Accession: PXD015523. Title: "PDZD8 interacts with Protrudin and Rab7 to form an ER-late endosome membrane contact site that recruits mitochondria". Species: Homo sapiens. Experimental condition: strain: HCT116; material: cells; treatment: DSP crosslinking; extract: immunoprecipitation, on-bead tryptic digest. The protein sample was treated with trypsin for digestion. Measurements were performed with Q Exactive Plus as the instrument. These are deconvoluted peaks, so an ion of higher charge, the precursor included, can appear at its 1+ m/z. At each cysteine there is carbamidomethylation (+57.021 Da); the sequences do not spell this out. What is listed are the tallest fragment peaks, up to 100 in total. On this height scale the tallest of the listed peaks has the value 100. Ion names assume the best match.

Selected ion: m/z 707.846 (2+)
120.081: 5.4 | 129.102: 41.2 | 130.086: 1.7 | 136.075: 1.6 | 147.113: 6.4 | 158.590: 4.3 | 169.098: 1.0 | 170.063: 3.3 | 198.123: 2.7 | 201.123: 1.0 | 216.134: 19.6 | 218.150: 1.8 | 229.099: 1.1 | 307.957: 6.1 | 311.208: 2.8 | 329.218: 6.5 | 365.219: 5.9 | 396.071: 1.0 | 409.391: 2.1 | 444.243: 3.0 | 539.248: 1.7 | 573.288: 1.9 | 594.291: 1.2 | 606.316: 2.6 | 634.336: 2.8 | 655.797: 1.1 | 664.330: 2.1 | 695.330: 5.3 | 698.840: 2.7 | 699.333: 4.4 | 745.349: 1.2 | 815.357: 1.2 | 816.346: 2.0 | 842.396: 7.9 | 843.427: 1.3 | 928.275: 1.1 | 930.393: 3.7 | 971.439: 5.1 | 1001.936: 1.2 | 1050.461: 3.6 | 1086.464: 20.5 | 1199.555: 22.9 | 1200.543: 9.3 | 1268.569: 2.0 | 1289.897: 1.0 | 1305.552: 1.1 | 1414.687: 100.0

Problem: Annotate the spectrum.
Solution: 120.08 -> immonium F, 129.10 -> y1-H2O, 130.09 -> y1-NH3, 147.11 -> y1, 198.12 -> b2-H2O, 201.12 -> y2-NH3, 216.13 -> b2, 218.15 -> y2, 311.21 -> b3-H2O, 329.22 -> b3, 365.22 -> y3, 444.24 -> b4, 573.29 -> b5, 594.29 -> y5, 664.33 -> y11^2+, 695.33 -> y6, 698.84 -> parent-H2O^2+, 699.33 -> parent-NH3^2+, 842.40 -> y7, 971.44 -> y8, 1050.46 -> b9, 1086.46 -> y9, 1199.56 -> y10, 1268.57 -> b11, 1414.69 -> parent

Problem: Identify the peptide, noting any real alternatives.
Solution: SKLDEFTNDFAK
ID confidence: almost certain, 99%

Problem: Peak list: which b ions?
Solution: b2, b3, b4, b5, b9 and b11.

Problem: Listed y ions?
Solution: y1, y2, y3, y5, y6, y7, y8, y9, y10 and y11.

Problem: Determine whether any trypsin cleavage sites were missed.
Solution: 1 left uncut: after K2.